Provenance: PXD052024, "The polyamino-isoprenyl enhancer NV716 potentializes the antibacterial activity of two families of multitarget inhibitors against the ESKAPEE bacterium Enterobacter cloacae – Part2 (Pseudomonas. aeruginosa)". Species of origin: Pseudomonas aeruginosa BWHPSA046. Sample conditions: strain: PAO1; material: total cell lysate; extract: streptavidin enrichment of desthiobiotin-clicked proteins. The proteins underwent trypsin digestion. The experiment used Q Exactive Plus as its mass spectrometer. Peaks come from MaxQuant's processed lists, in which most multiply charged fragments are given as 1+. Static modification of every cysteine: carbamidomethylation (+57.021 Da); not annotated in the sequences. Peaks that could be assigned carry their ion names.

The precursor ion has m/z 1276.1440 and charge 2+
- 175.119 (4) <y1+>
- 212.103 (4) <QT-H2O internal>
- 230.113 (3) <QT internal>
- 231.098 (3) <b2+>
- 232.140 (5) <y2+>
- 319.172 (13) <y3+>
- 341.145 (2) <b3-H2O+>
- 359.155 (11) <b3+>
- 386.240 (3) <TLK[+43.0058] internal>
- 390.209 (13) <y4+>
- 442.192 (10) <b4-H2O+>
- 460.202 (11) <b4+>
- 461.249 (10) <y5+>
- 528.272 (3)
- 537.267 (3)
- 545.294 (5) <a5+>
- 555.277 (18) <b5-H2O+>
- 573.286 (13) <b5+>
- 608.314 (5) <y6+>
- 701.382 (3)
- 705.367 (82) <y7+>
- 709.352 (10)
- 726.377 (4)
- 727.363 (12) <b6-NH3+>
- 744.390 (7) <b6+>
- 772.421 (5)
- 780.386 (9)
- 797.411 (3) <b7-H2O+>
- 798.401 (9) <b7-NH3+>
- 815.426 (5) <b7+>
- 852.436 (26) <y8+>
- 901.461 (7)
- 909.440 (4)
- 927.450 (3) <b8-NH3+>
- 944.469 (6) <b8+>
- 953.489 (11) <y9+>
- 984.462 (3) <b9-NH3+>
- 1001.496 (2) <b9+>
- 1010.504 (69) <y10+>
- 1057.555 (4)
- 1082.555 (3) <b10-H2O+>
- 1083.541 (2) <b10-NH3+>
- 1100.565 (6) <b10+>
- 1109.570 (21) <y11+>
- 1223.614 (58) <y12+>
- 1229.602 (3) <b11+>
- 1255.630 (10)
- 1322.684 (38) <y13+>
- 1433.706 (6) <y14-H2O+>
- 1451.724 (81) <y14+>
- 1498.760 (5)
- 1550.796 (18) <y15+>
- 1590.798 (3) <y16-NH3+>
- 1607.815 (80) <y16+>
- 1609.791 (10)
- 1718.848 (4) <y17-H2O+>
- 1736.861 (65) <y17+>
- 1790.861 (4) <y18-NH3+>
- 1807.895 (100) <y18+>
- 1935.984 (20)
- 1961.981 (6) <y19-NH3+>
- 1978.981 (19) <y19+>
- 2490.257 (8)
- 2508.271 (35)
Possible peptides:
1. TEQTLK[+43.0058]AEGVEVNVGTFPFAASGR (good, 90%)
PTMs: carbamylation on K6 | Elemental formula: C111H175N31O38 | Calculated monoisotopic mass: 2550.2714 Da | Error: +0.8 ppm | Explained intensity: 86% | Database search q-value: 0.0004 | Measured neutral mass: 2550.273 Da | Residues the ladder does not order: T1-E2